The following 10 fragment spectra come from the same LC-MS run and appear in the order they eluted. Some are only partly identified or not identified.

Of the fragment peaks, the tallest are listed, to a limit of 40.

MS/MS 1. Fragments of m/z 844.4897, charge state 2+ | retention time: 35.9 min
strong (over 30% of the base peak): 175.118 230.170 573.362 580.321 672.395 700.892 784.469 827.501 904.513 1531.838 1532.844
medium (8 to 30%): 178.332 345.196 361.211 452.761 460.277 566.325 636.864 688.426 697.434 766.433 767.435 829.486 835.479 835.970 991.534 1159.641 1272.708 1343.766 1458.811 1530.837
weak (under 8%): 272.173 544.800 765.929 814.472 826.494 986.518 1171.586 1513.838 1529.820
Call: (tmt)-DK(tmt)SDSPAIQLR, probability 0.99
Protein match: Paired amphipathic helix protein Sin3a (SIN3A, Q96ST3)
Fragment annotation: {"175.118": "y1", "230.170": "tag ion", "345.196": "b1", "544.800": "b6^2", "580.321": "b7^2", "636.864": "b8^2", "672.395": "y10^2", "697.434": "y6", "700.892": "b9^2", "767.435": "y7-NH3", "784.469": "y7", "835.479": "precursor-H2O^2", "835.970": "precursor-NH3^2", "904.513": "b4", "986.518": "y9", "991.534": "b5", "1159.641": "b7", "1272.708": "b8", "1343.766": "y10", "1513.838": "b10"}

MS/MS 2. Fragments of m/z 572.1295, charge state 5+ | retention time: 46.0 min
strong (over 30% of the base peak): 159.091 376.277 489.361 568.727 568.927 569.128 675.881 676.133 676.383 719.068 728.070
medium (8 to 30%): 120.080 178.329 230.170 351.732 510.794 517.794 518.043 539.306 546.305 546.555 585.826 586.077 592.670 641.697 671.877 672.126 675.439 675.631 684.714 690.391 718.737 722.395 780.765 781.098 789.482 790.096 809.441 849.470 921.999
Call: (tmt)-K(tmt)DVGRPQPGRENFQNWLK(tmt), probability 0.90
Protein match: Transgelin-2 (TAGLN2, P37802)
Fragment annotation: {"120.080": "F immonium", "159.091": "W immonium", "230.170": "tag ion", "351.732": "b2^2", "376.277": "y1", "489.361": "y2", "568.727": "precursor-NH3^5", "568.927": "precursor-NH3^5 13C", "569.128": "precursor-NH3^5 13C2", "675.439": "y3", "719.068": "y16^3", "728.070": "b15^3", "789.482": "y4", "790.096": "b16^3", "809.441": "y11^2", "921.999": "y13^2"}

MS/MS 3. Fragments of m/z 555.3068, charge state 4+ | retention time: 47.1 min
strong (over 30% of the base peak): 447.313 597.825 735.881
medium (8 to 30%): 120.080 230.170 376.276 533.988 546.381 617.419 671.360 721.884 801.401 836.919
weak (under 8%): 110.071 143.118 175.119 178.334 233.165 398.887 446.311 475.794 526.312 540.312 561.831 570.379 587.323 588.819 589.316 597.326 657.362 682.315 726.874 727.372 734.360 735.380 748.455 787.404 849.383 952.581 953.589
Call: (tmt)-RVHVTQEDFEMAVAK(tmt), probability 0.99
Protein match: 26S proteasome regulatory subunit 8 (PSMC5, P62195)
Fragment annotation: {"110.071": "H immonium", "120.080": "F immonium", "230.170": "tag ion", "376.276": "y1", "398.887": "b8^3", "447.313": "y2", "475.794": "b6^2", "540.312": "b7^2", "546.381": "y3", "588.819": "b8-H2O^2", "589.316": "b8-NH3^2", "597.825": "b8^2", "617.419": "y4", "671.360": "b9^2", "726.874": "b10-H2O^2", "727.372": "b10-NH3^2", "735.881": "b10^2", "748.455": "y5", "801.401": "b11^2", "836.919": "b12^2"}

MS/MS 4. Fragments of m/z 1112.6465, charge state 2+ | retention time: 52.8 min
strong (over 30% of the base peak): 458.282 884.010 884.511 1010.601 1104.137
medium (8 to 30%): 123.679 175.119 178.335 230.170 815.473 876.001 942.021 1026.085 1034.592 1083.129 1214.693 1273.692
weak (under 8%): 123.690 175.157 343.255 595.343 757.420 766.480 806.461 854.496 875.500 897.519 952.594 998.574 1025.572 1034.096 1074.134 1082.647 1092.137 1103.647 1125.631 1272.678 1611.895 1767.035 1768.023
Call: (tmt)-LDHK(tmt)FDLMYAK(tmt)R, probability 0.99
Fragment annotation: {"175.119": "y1", "230.170": "tag ion", "343.255": "b1", "458.282": "b2", "595.343": "b3", "757.420": "int DHK(tmt)F", "766.480": "y4", "815.473": "y9^2", "875.500": "y10-NH3^2", "876.001": "y10-NH3^2 13C", "884.010": "y10^2", "897.519": "y5", "952.594": "b4", "1010.601": "y6", "1082.647": "b5-NH3", "1103.647": "precursor-H2O^2", "1104.137": "precursor-NH3^2", "1125.631": "y7", "1214.693": "b6", "1767.035": "y10"}

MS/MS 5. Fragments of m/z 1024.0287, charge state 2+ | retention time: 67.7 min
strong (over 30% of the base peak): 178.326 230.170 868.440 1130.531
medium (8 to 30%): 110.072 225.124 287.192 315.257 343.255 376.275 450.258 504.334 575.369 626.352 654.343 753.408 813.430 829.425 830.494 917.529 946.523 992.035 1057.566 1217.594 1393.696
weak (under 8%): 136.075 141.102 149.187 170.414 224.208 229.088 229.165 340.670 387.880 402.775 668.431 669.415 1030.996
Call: (tmt)-GYGFVDFDSPSAAQK(tmt), probability 0.99
Protein match: RNA-binding motif, single-stranded-interacting protein 2 (RBMS2, Q15434)
Fragment annotation: {"136.075": "Y immonium", "230.170": "tag ion", "287.192": "b1", "376.275": "y1", "450.258": "b2", "504.334": "y2", "575.369": "y3", "626.352": "a4", "654.343": "b4", "753.408": "b5", "830.494": "y6", "868.440": "b6", "917.529": "y7", "1130.531": "b8", "1393.696": "y11"}

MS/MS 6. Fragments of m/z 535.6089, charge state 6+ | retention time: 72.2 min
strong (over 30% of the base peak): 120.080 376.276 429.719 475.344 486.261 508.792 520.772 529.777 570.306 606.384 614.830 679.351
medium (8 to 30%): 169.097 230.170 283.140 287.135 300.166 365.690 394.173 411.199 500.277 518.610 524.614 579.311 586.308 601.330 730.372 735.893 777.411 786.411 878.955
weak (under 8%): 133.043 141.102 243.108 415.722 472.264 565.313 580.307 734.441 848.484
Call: (tmt)-AYHEQLSVAEITNAC(cam)FEPANQMVK(tmt), probability 0.99
Fragment annotation: {"120.080": "F immonium", "133.043": "C(cam) immonium", "141.102": "int PA-CO", "169.097": "int PA", "230.170": "tag ion", "243.108": "int NQ", "283.140": "int PAN", "287.135": "int TNA", "365.690": "b4^2", "376.276": "y1", "411.199": "int PANQ", "429.719": "b5^2", "475.344": "y2", "486.261": "b6^2", "500.277": "y7-NH3^2", "508.792": "y7^2", "520.772": "b7-H2O^2", "529.777": "b7^2", "570.306": "b8-H2O^2", "579.311": "b8^2", "601.330": "b3", "606.384": "y3", "614.830": "b9^2", "679.351": "b10^2", "730.372": "b4", "734.441": "y4", "735.893": "b11^2", "777.411": "b12-H2O^2", "786.411": "b12^2", "848.484": "y5", "878.955": "b14^2"}

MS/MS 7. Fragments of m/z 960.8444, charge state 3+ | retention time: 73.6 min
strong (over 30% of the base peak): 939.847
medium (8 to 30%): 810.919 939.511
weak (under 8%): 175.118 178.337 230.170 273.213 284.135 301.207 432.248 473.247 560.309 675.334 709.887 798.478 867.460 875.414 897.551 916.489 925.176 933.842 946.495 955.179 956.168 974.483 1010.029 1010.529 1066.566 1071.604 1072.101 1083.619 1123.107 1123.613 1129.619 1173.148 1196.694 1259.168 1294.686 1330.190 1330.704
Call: (tmt)-AMQDAEVSK(tmt)SDIGEVILVGGM(ox)TR, probability 0.99
Protein match: Stress-70 protein, mitochondrial (HSPA9, P38646)
Fragment annotation: {"175.118": "y1", "230.170": "tag ion", "273.213": "a1", "301.207": "b1", "432.248": "b2", "473.247": "y5-CH4SO", "560.309": "b3", "675.334": "b4", "709.887": "b9^2", "798.478": "y8-CH4SO", "810.919": "b11^2", "867.460": "b12^2", "875.414": "b6", "897.551": "y9-CH4SO", "939.511": "precursor-CH4SO^3", "955.179": "precursor-NH3^3", "974.483": "b7", "1010.029": "b15^2", "1010.529": "b15^2 13C", "1066.566": "b16^2", "1083.619": "y11-CH4SO", "1123.107": "b17^2", "1123.613": "b17^2 13C", "1196.694": "y12-CH4SO"}

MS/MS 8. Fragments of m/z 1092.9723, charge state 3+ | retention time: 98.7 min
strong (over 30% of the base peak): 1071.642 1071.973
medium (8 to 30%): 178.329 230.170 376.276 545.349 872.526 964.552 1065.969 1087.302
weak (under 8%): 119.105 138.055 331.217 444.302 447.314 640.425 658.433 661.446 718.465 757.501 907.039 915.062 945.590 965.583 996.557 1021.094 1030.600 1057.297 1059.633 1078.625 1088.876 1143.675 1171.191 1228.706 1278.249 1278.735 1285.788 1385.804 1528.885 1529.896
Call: (tmt)-TLTIVDTGIGM(ox)TK(tmt)ADLINNLGTIAK(tmt), probability 0.50; alternatively (tmt)-TLTLVDTGIGM(ox)TK(tmt)ADLINNLGTIAK(tmt), probability 0.50
Mass alone cannot separate the I and L versions.
Fragment annotation, assuming the first: {"230.170": "tag ion", "331.217": "b1", "376.276": "y1", "444.302": "b2", "447.314": "y2", "545.349": "b3", "640.425": "b4-H2O", "658.433": "b4", "661.446": "y4", "718.465": "y5", "757.501": "b5", "872.526": "b6", "915.062": "y13^2", "945.590": "y7", "965.583": "y14^2", "996.557": "b15^2", "1030.600": "b8", "1059.633": "y8", "1071.642": "precursor-CH4SO^3", "1071.973": "precursor-CH4SO^3 13C", "1087.302": "precursor-NH3^3", "1143.675": "b9"}

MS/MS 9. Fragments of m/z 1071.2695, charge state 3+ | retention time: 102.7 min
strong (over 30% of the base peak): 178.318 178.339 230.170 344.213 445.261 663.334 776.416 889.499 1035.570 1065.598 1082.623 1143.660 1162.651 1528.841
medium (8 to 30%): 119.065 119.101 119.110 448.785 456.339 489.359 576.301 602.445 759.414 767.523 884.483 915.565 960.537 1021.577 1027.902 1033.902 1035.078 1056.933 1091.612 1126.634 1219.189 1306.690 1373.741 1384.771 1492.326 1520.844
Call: (tmt)-NTMSLLAANNLLAGLRGEPMPSELK(tmt)L, probability 0.90
Protein match: Glyoxylate reductase/hydroxypyruvate reductase (GRHPR, Q9UBQ7)
Fragment annotation: {"230.170": "tag ion", "344.213": "b1", "445.261": "b2", "489.359": "y2", "576.301": "b3", "602.445": "y3", "663.334": "b4", "776.416": "b5", "889.499": "b6", "915.565": "y6", "960.537": "b7", "1035.078": "b18^2", "1035.570": "b18^2 13C", "1065.598": "precursor-NH3^3", "1126.634": "y19^2", "1143.660": "y8"}

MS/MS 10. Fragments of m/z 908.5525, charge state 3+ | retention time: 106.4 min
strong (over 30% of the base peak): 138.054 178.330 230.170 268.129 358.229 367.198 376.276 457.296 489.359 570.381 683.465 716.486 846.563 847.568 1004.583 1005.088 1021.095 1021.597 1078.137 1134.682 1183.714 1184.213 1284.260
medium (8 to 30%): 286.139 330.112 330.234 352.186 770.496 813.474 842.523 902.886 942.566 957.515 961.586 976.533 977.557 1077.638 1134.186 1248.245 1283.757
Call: (tmt)-QVLLSAAEAAEVILRVDNIIK(tmt), probability 0.90
Protein match: T-complex protein 1 subunit beta (CCT2, P78371)
Fragment annotation: {"230.170": "tag ion", "330.234": "a1", "358.229": "b1", "376.276": "y1", "457.296": "b2", "489.359": "y2", "570.381": "b3", "683.465": "b4", "716.486": "y4", "770.496": "b5", "1004.583": "b17^2", "1005.088": "b17^2 13C", "1021.095": "y17^2", "1021.597": "y17^2 13C", "1077.638": "y18^2", "1078.137": "y18^2 13C", "1134.186": "y19^2", "1183.714": "y20^2", "1184.213": "y20^2 13C"}

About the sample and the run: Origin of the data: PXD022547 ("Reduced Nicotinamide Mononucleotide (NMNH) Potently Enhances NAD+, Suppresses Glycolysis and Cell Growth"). Species: Homo sapiens. The sample: material: cultured cells. Protein cleavage by trypsin. Spectra were recorded on Orbitrap Fusion Lumos using HCD fragmentation.